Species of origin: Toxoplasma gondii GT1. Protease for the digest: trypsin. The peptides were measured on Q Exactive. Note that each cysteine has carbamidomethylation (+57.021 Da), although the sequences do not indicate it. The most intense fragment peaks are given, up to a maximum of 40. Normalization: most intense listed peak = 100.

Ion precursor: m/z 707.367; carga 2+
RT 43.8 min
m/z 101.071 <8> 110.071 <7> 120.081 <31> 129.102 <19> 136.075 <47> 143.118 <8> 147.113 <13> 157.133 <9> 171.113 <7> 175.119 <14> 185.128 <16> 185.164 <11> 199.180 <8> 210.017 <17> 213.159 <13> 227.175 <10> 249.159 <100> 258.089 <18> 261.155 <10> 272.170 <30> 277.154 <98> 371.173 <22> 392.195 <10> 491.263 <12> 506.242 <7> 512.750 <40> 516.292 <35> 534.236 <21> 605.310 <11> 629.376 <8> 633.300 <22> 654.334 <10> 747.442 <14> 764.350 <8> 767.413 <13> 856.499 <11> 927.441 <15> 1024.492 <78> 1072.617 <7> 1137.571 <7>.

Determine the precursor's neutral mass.
Evaluating 2 × (m/z − 1.00728) gives 1412.719 Da.

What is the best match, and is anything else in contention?
* LYIPCLYVMNK (secure)

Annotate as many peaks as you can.
- y1, 147.113
- y2, 261.155
- y3, 392.195
- y4, 491.263
- y6, 767.413
- y7, 927.441
- y8, 1024.492
- y8++, 512.750
- y9, 1137.571
- b2, 277.154
- y1-H2O, 129.102
- a2, 249.159
- int(PC), 258.089
- int(IPC), 371.173
- int(YIPC), 534.236
- int(PCLYV), 633.300
- int(PCLYVM), 764.350
- imm(Y), 136.075

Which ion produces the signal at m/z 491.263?
The ion at m/z 491.263 is y4, corresponding to the last 4 residues (VMNK), charge 1+.